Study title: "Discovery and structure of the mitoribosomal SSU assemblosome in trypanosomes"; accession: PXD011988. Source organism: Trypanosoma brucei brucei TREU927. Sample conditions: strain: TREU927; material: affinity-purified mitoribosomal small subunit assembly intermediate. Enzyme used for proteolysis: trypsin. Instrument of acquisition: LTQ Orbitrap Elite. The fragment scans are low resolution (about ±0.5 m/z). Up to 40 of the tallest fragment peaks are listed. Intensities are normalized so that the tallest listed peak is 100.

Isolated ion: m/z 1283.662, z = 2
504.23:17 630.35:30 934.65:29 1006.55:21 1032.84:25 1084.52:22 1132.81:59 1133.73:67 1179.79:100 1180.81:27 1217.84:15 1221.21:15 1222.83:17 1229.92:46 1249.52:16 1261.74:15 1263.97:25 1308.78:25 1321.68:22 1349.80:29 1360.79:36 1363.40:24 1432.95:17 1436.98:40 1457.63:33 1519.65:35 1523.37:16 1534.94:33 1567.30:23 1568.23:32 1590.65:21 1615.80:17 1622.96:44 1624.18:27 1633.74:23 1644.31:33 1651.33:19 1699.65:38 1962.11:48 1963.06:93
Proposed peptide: GEGFITPELWSAVFVVC(+57.02)AVTGAAGK, high
Theoretical neutral mass: 2565.2937 Da
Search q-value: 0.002
Protein: Uncharacterized protein (Tb04.2H8.1250, Q583V6)
Taxon: Trypanosoma brucei
Explained peaks: 504.23 -> b5 or y6, 1032.84 -> y11, 1179.79 -> y12, 1180.81 -> y12+i, 1217.84 -> b11, 1261.74 -> y13-17, 1349.80 -> y14, 1436.98 -> y15, 1534.94 -> b14, 1615.80 -> b15-18, 1622.96 -> y16, 1633.74 -> b15, 1962.11 -> y19